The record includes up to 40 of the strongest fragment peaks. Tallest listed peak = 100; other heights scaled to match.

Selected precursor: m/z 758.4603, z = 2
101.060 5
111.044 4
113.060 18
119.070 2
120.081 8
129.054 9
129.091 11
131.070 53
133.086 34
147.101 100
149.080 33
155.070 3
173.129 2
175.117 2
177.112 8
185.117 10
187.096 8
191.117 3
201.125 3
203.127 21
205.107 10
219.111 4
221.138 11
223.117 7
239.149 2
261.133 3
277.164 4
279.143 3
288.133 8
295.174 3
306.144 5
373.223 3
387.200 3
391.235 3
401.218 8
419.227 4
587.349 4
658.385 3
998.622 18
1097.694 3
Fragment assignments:
  120.081 F immonium
  191.117 a2
  219.111 b2
  288.133 b3-18
  306.144 b3
  391.235 a4
  401.218 b4-18
  419.227 b4
  998.622 y10
  1097.694 y11
Top candidate: FASIVPVLTLAGISK
Chance of being right: 90%
Mods: none | Precursor mass error: -0.8 ppm | Share of listed intensity explained: 14% | Backbone bonds with an ion: 4 of 14 | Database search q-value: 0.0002

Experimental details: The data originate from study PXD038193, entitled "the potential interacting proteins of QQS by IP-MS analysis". Material from Arabidopsis thaliana was analysed. Conditions of this sample: material: anthers; time: flower stage 12-15; genotype: QQS overexpression (35S:QQS-GFP); extract: anti-GFP immunoprecipitation. Proteins were proteolysed with trypsin. Fragmentation: HCD; instrument: LTQ.